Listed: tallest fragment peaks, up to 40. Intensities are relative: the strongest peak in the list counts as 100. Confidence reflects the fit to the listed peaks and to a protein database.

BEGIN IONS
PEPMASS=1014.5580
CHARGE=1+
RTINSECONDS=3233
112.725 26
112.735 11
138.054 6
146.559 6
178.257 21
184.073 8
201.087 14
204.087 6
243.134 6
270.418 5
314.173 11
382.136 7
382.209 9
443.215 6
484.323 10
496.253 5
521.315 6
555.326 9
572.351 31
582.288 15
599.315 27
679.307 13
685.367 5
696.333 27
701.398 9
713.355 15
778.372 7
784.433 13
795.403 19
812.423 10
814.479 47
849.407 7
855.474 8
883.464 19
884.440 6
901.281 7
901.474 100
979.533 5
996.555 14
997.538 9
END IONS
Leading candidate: AELERNVAL [very strong, 99%]
Modifications: none
Molecular formula: C43H75N13O15
Precursor error: +0.2 ppm
Explained intensity: 54%
Backbone bonds with an ion: 7 of 8
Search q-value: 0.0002
Species: Homo sapiens
Identified fragments:
y7 814.479
y5 572.351
b5 599.315
b6-NH3 696.333
b8 883.464
b7-NH3 795.403
b6 713.355
b5-NH3 582.288
b2 201.087
parent-H2O 996.555
a7 784.433
b3 314.173
b7 812.423
y5-NH3 555.326
y6 701.398
parent-NH3 997.538
a8 855.474
EL internal 243.134
b4 443.215
a6 685.367

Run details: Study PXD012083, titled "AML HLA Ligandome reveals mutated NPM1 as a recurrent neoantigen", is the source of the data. Species: Homo sapiens. Conditions of this sample: clinical group: acute myeloid leukemia; extract: HLA-bound peptides (immunoprecipitation). Digestion protocol: none (no protease). Acquired with HCD fragmentation.